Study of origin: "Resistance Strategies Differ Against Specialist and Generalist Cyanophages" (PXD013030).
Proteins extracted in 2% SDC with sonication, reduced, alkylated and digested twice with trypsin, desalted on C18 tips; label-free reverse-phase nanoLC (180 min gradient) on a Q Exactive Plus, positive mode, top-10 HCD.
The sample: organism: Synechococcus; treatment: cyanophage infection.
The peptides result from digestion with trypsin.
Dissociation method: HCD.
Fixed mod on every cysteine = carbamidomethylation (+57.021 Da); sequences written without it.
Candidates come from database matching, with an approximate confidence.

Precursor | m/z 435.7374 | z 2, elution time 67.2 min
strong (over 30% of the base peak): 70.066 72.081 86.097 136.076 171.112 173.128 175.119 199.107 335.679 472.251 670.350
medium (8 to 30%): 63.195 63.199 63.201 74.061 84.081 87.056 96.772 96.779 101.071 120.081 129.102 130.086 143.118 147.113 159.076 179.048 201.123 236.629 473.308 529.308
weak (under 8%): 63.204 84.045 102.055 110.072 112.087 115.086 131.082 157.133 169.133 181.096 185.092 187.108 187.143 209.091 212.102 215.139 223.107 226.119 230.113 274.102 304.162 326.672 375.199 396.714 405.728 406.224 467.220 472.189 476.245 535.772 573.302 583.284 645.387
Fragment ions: 175.12: y1 +R, 304.16: y2 +E, 375.20: y3 +A, 472.25: y4 +P, 236.63: y4²⁺, 573.30: y5 +T, 670.35: y6 +P, 335.68: y6²⁺, 201.12: b2 +SI, 326.67: y6-H2O²⁺, 173.13: a2, 171.11: PT-CO internal, 181.10: PT-H2O internal, 199.11: PT internal, 70.07: imm P, 74.06: imm T, 84.05: imm E-H2O, 86.10: imm L/I, 102.06: imm E, 112.09: imm R-NH3
Leading candidate: SIPTPAER (almost certain, 99%)
Mods: none; Monoisotopic mass: 869.4607 Da; Mass error: -0.5 ppm; Backbone bonds with an ion: 6 of 7; Measured neutral mass: 869.460 Da; Order taken from the database: S1-I2